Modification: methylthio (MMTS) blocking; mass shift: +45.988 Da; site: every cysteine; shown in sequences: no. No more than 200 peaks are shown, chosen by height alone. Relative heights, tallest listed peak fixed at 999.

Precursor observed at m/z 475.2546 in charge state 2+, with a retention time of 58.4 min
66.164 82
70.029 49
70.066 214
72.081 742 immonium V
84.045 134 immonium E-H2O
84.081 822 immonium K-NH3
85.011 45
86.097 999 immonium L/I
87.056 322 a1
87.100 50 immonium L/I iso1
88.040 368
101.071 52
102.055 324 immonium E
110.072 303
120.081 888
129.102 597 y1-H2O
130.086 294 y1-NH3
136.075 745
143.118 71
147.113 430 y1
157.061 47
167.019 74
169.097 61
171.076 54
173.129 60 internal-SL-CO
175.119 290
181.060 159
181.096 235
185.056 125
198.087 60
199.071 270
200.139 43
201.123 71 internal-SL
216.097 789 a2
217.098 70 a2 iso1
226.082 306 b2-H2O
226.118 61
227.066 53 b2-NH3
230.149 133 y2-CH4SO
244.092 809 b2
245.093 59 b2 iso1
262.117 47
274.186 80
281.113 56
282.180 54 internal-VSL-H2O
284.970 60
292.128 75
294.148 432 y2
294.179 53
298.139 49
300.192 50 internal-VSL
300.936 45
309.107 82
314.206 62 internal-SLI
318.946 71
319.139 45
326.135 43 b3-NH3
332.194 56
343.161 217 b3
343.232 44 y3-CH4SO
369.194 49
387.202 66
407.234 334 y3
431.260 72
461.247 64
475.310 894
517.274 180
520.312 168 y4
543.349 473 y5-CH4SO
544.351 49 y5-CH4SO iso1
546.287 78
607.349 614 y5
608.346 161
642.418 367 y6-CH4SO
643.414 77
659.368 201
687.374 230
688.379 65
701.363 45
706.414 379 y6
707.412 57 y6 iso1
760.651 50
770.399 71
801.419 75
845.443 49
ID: NEVSLIM(ox)K
Posterior probability: 0.99
Competing matches: -
Precursor error: -0.4 ppm; Share of listed intensity explained: 58%; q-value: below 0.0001; Taxon: Saccharomyces cerevisiae

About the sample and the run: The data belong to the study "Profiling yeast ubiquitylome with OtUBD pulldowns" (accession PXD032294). Derived from Saccharomyces cerevisiae. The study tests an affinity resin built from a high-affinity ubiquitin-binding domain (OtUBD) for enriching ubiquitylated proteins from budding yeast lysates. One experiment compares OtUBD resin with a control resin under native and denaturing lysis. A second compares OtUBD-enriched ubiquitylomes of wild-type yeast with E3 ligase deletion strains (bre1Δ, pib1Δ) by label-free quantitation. Recorded for this sample: material: whole cell lysate, affinity pulldown eluate; medium: YPD; time: mid-exponential phase. Protein cleavage by trypsin. Mass spectrometer used: Q Exactive.